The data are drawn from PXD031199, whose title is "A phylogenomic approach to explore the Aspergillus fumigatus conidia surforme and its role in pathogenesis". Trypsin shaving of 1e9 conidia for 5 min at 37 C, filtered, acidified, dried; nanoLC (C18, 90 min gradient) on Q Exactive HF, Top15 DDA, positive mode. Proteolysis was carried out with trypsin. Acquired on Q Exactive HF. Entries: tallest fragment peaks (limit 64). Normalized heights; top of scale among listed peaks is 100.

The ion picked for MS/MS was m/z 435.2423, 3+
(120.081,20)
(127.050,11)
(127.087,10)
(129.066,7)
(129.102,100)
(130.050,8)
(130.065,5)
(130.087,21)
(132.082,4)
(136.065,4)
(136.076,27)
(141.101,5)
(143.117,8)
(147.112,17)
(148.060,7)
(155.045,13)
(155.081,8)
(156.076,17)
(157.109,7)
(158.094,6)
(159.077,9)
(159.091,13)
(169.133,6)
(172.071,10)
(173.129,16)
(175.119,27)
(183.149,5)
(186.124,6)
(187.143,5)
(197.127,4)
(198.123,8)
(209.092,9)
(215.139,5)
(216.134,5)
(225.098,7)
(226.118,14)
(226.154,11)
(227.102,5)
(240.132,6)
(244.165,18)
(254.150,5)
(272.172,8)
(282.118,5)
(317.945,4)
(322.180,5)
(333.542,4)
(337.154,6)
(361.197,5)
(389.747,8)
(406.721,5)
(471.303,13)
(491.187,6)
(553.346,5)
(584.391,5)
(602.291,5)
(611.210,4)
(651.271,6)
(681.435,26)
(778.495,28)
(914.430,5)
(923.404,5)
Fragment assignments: 129.102 (y1-H2O), 778.495 (y7), 681.435 (y6), 130.087 (y1-NH3), 244.165 (y2), 147.112 (y1), 471.303 (y4), 155.045 (b2-NH3), 226.154 (y2-H2O), 172.071 (b2), 389.747 (y7^2), 584.391 (y5)
Proposed sequence: GNEPQPPIARPK
Match confidence: 99%
Next best: none close
Monoisotopic mass: 1302.7044 Da
Intensity explained: 41%
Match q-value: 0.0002
Neutral mass: 1302.705 Da
Residues whose order the peaks leave open: G1-N2, E3-Q5, A9-R10